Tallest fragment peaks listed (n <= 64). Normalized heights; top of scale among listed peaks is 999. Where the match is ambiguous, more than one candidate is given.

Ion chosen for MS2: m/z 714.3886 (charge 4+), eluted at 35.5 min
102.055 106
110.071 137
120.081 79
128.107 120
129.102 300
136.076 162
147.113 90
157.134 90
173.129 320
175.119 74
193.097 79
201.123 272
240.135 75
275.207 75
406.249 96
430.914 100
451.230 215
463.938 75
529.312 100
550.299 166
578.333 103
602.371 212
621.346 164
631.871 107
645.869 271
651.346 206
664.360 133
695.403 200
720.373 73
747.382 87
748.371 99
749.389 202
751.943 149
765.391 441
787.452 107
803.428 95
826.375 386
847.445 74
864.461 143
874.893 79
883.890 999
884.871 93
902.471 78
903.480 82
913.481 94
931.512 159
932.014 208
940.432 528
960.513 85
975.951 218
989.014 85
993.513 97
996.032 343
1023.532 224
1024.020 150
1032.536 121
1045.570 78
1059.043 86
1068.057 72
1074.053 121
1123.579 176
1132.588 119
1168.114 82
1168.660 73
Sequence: AAVKSRLEQLGHVLTEEEVNTVFER, good, 90%
Formula: C124H204N36O41
Bond coverage: 11 of 24
Taxon: Akkermansia muciniphila
Stretches of unproven order: A1-H12, T15-E16, F23-E24
Ion assignments:
175.119: y1
451.230: y3
550.299: y4
651.346: y5
765.391: y6
864.461: y7
993.513: y8
645.869: b12(2+)
430.914: b12(3+)
695.403: b13(2+)
463.938: b13(3+)
751.943: b14(2+)
578.333: b16(3+)
931.512: b17(2+)
621.346: b17(3+)
996.032: b18(2+)
664.360: b18(3+)
1045.570: b19(2+)
747.382: y6-H2O
748.371: y6-NH3
102.055: Imm-E
110.071: Imm-H
120.081: Imm-F
932.014: b17(2+) isotope

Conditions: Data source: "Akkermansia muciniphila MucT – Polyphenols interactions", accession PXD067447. The sample was taken from Akkermansia muciniphila ATCC BAA-835. Sample details: strain: MucT (ATCC BAA-835); material: cells; medium: basal medium; treatment: vehicle control; time: 21 h. Peptides were produced with trypsin as the protease. The peptide ions were fragmented by HCD; the mass spectrometer was Orbitrap Exploris 480.